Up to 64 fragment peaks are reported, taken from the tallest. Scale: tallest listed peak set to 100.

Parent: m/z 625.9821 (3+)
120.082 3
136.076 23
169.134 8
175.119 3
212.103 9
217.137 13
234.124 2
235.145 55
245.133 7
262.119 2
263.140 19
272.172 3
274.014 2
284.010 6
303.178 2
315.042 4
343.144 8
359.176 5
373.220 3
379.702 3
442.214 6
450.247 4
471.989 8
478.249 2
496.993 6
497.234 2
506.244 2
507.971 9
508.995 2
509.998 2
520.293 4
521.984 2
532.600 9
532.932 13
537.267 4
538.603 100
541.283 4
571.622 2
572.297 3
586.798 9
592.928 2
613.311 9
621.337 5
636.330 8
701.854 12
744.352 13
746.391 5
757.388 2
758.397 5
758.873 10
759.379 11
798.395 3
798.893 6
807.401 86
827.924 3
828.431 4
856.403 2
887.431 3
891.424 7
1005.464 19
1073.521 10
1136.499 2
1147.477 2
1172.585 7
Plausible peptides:
1) YVPNMVVWEHTFTPR - 0.99
Modifications: none
Elemental formula: C88H126N22O22S
Precursor mass error: +5.7 ppm
Cleavages seen: 13 of 14
Protein match: Nck-associated protein 1 (NCKAP1, Q9Y2A7)
Location: 691-705
Residues whose order the peaks leave open: W8-E9
Ions assigned:
y_1: 175.119
y_2: 272.172
y_3: 373.220
y_4: 520.293
y_5: 621.337
y_6: 758.397
y_6²⁺: 379.702
y_8: 1073.521
y_8²⁺: 537.267
y_9: 1172.585
y_9²⁺: 586.798
y_10²⁺: 636.330
y_11²⁺: 701.854
y_12²⁺: 758.873
y_13²⁺: 807.401
y_13³⁺: 538.603
y_14³⁺: 571.622
b_2: 263.140
y_13-H2O²⁺: 798.395
y_13-NH3²⁺: 798.893
a_2: 235.145
int(PN): 212.103
int(PNM): 343.144
int(VPNM): 442.214
int(PNMVV): 541.283
imm. F: 120.082
imm. Y: 136.076
y_12²⁺ M+1: 759.379

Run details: Biological source: Homo sapiens. Fragmentation type: HCD.